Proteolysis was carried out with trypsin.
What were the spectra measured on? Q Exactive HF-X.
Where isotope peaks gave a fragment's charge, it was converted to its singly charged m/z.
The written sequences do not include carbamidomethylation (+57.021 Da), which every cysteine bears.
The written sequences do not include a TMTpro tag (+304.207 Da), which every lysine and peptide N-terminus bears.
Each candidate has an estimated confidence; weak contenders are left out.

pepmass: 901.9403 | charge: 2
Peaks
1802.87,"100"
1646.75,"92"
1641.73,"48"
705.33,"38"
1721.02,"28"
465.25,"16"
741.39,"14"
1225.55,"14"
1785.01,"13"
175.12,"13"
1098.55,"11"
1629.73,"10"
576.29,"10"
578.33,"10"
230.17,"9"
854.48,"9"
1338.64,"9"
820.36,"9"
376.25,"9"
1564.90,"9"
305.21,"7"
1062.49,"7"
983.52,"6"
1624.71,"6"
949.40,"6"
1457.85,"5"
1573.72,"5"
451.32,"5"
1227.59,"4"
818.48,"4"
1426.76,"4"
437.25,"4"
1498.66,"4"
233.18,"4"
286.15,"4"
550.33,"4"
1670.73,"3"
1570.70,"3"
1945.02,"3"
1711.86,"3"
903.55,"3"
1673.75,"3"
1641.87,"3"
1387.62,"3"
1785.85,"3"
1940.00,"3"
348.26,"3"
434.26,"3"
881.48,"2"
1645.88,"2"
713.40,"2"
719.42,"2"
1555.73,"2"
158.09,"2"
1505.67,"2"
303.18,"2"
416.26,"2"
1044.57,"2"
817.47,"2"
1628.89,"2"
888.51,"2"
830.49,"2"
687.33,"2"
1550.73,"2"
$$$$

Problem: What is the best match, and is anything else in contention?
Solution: CIYIEDECLQR [firm, 99%]

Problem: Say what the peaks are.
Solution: y1-NH3 158.09, y1 175.12, y2-NH3 286.15, y2 303.18, whole tag 305.21, y3 416.26, a1 437.25, b1 465.25, a2 550.33, y4 576.29, b2 578.33, y5-H2O 687.33, y5 705.33, a3 713.40, b3 741.39, y6 820.36, b4 854.48, y7 949.40, b5 983.52, y8 1062.49, b6 1098.55, y9 1225.55, b7 1227.59, y10 1338.64, b8 1387.62, precursor 1802.87